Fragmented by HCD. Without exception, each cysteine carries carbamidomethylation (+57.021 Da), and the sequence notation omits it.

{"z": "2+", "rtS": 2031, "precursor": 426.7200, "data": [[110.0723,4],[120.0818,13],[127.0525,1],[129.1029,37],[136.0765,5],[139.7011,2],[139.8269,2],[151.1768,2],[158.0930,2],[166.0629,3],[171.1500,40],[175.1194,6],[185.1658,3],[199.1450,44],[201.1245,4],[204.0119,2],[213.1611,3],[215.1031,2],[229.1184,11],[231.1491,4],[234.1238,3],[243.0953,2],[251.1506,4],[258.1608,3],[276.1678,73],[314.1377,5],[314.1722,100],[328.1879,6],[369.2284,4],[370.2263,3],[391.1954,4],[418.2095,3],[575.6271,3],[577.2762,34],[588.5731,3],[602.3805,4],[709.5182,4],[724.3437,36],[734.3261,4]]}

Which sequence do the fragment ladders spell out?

The precursor at m/z 426.7200, charge 2+, has a neutral mass of 851.425 Da.

y series, C-terminal residue first, counted from water plus a proton (19.018):
y1 175.1194: +156.1016 = R
y3 391.1954: +216.0760 = possibly D + T, or E + S (order not shown)
y5 724.3437: +333.1483 = possibly F + W (order not shown)
Last y ion to MH+: 128.09 = K

b ions: N-terminus first, starting mass one proton (1.007):
b2 276.1678: +275.1605 = possibly F + K (order not shown)
b4 577.2762: +301.1084 = possibly D + W (order not shown)
From the final b ion to the full peptide (MH+, water subtracted): 257.15 = possibly E + K, or R + T (order not shown)

From b 276.1678, y 724.3437 and the neutral mass: 147.07 = F
From b 276.1678, y 391.1954 and the neutral mass: 186.08 = W
From b 577.2762, y 391.1954 and the neutral mass: 115.03 = D
From b 577.2762, y 175.1194 and the neutral mass: 101.04 = T

It matches KFWDTR, which is 851.429 Da by calculation.

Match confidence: 0.90
Fragment annotation:
- 276.1678: b2
- 724.3437: y5
- 577.2762: b4
- 120.0818: imm. F
- 175.1194: y1
- 391.1954: y3
- 418.2095: precursor-NH3++
- 258.1608: b2-H2O
- 158.0930: y1-NH3